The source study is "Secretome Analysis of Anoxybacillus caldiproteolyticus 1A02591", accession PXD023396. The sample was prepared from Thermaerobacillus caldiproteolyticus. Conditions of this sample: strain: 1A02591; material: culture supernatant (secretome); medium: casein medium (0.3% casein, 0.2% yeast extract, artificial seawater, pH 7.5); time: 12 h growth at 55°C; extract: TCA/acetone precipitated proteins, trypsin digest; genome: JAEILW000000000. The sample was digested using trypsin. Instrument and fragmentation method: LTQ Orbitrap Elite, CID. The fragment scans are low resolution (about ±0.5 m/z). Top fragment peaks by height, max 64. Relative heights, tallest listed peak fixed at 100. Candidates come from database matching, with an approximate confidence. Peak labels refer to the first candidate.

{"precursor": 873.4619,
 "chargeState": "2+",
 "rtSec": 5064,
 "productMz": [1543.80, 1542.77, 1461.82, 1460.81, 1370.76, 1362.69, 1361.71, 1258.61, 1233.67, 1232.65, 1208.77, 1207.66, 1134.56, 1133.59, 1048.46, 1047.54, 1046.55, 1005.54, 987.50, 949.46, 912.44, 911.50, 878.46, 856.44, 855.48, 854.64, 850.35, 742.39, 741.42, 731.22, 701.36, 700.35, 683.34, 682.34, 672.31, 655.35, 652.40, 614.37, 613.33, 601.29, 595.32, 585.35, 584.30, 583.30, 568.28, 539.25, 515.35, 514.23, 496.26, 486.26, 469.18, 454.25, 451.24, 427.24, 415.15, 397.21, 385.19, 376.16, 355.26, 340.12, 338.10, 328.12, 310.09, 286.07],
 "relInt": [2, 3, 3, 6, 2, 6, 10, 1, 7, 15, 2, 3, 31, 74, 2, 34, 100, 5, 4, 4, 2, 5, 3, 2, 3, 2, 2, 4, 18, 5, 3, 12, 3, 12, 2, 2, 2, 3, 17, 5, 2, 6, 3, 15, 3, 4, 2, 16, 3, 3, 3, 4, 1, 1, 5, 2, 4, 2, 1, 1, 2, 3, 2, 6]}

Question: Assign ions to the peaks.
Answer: 376.16 y4 | 539.25 y5 +Y | 652.40 y6 +I | 878.46 y8 +PE | 949.46 y9 +A | 1046.55 y10 +P | 1133.59 y11 +S | 1232.65 y12 +V | 1361.71 y13 +E | 1460.81 y14 +V | 286.07 b2 +VW | 385.19 b3 +V | 514.23 b4 +E | 613.33 b5 +V | 700.35 b6 +S | 1207.66 b11 | 1370.76 b12 +Y | 1542.77 b14 +TA | 496.26 b4-H2O | 595.32 b5-H2O | 682.34 b6-H2O | 486.26 a4 | 585.35 a5 | 515.35 b4 iso1 | 614.37 b5 iso1 | 701.36 b6 iso1 | 1047.54 y10 iso1 | 1134.56 y11 iso1 | 1208.77 b11 iso1 | 1233.67 y12 iso1 | 1362.69 y13 iso1 | 1461.82 y14 iso1 | 1543.80 b14 iso1

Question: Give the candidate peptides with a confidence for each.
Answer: VWVEVSPAPEIYTAGK (prob. 99%)

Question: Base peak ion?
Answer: The ion y10 accounts for m/z 1046.55: the last 10 residues (PAPEIYTAGK), charge 1+.

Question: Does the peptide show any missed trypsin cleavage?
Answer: There are none.

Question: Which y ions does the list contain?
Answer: y4, y5, y6, y8, y9, y10, y11, y12, y13 and y14.

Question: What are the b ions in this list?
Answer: b2, b3, b4, b5, b6, b11, b12 and b14.